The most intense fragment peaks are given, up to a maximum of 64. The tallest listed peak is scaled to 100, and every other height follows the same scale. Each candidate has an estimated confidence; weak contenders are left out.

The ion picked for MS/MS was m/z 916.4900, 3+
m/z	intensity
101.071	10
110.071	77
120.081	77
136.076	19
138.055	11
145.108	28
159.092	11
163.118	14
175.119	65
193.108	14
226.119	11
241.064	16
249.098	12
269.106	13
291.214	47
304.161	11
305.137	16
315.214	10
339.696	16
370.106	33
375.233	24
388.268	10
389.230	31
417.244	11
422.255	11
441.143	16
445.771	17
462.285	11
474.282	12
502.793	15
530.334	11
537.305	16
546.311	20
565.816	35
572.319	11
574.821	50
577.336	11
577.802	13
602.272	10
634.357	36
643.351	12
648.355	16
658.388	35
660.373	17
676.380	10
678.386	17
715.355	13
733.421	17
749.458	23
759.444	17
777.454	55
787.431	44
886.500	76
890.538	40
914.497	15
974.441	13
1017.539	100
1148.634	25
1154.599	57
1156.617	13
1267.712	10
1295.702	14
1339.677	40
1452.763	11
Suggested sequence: [+144.1021]-K[+144.1021]C[+57.0215]TVIGGSGFLGQHMVEQLLER
Posterior probability: 99%
Other candidates: none in contention
Modifications: an iTRAQ 4-plex tag on the N-terminus, an iTRAQ 4-plex tag on K1 and carbamidomethylation on C2 | Formula: C114[13C]6H199N33[15N]2O34S2 | Error: -0.7 ppm | Explained intensity: 72% | Bonds covered: 19 of 21 | Stretches of unproven order: K1-C2, G12-Q13
Fragment assignments: y1 +R at 175.119, y2 +E at 304.161, y3 +L at 417.244, y4 +L at 530.334, y5 +Q at 658.388, y6 +E at 787.431, y7 +V at 886.500, y8 +M at 1017.539, y9 +H at 1154.599, y9 2+ at 577.802, y11 +GQ at 1339.677, y12 +L at 1452.763, b2 +[+144.1021]-K[+144.1021]C[+57.0215] at 577.336, b3 +T at 678.386, b3 2+ at 339.696, b4 +V at 777.454, b4 2+ at 389.230, b5 +I at 890.538, b5 2+ at 445.771, b6 2+ +G at 474.282, b7 2+ +G at 502.793, b8 2+ +S at 546.311, b9 +G at 1148.634, b9 2+ at 574.821, b10 +F at 1295.702, b10 2+ at 648.355, b3-H2O at 660.373, b4-H2O at 759.444, b8-H2O 2+ at 537.305, b9-H2O 2+ at 565.816, a4 at 749.458, a10 at 1267.712, int HM at 269.106, imm Q at 101.071, imm H at 110.071, imm F at 120.081, intact tag at 145.108

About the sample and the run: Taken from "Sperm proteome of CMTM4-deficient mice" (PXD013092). Sample organism: Mus musculus. Recorded for this sample: material: sperm; itraq mix: Cmtm4 knockout and wild type. The peptides come from proteins digested with trypsin. The spectra were recorded on Q Exactive.